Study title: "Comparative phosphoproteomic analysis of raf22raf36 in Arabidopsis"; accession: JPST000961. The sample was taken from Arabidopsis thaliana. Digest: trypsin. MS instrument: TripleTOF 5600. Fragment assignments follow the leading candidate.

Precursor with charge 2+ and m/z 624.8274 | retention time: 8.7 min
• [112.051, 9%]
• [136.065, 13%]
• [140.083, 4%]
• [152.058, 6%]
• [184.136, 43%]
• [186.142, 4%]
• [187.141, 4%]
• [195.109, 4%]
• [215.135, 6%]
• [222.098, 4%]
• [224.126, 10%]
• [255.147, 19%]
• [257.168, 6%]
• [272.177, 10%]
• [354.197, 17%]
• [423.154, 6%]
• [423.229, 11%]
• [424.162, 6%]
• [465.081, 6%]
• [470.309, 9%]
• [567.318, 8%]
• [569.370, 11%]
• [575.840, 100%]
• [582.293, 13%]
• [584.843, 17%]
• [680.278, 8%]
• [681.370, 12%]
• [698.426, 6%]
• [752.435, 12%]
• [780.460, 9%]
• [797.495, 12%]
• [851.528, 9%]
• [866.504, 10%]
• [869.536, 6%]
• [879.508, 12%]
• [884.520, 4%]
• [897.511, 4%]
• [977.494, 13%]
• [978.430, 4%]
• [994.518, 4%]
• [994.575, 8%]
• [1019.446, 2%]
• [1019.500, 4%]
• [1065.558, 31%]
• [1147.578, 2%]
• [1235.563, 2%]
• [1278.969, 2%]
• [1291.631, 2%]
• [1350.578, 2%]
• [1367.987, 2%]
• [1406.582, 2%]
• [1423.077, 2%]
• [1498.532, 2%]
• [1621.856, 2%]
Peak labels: y2 +PR = 272.177, y4 +VV = 470.309, y5 +V = 569.370, y6 +E = 698.426, y7 +V = 797.495, b5 = 680.278, b8 +VVV = 977.494, y2-NH3 = 255.147, y7-NH3 = 780.460, y8-H3PO4 = 866.504, y9-H3PO4 = 994.575, b3-H3PO4 = 354.197, b5-H3PO4 = 582.293, b6-H3PO4 = 681.370, b8-H3PO4 = 879.508, a2 = 257.168, p-H3PO4²⁺ = 575.840
Interpretation: RQS[Phospho]VEVVVPR - 0.99
Modified residues: phosphorylation on S3
Molecular formula: C50H90N17O18P
Theoretical neutral mass: 1247.6387 Da
Intensity explained: 51%
Cleavages seen: 5 of 9
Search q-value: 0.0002
Residues whose order the peaks leave open: R1-S3, P9-R10